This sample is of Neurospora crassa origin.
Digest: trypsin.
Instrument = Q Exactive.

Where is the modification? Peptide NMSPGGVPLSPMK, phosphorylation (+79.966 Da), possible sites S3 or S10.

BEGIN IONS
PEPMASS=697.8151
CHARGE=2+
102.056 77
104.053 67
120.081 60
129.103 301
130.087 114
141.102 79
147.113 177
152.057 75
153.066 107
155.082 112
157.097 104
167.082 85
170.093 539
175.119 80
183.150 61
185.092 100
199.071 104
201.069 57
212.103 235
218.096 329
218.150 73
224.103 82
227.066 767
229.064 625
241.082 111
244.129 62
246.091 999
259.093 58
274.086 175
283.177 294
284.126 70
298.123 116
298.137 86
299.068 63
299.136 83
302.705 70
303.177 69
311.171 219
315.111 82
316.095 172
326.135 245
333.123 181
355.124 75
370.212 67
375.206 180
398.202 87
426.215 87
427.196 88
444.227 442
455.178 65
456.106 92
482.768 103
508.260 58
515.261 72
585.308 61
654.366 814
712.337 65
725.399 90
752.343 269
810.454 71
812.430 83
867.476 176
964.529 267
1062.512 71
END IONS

Looking at b3 at 333.123, y6 at 752.343 and y10 at 1062.512, the match is with S10, not with S3. S10 bears the modification, and the peptide is NMSPGGVPLS[Phospho]PMK.

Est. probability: 0.99
Peak labels:
imm(M)	104.053
y1-H2O	129.103
y1-NH3	130.087
y1	147.113
int(PG)	155.082
int(GV)	157.097
int(SP-H2O)	167.082
int(SP)	185.092
int(PGG)	212.103
a2	218.096
b2-NH3	229.064
b2	246.091
int(SPGG)	299.136
int(PGGV)	311.171
b3-H2O	315.111
b3-NH3	316.095
b3	333.123
y3	375.206
y4-H3PO4	444.227
y10-H3PO4^2	482.768
y6-H3PO4	654.366
y6	752.343
y8-H3PO4	810.454
y9-H3PO4	867.476
y10-H3PO4	964.529
y10	1062.512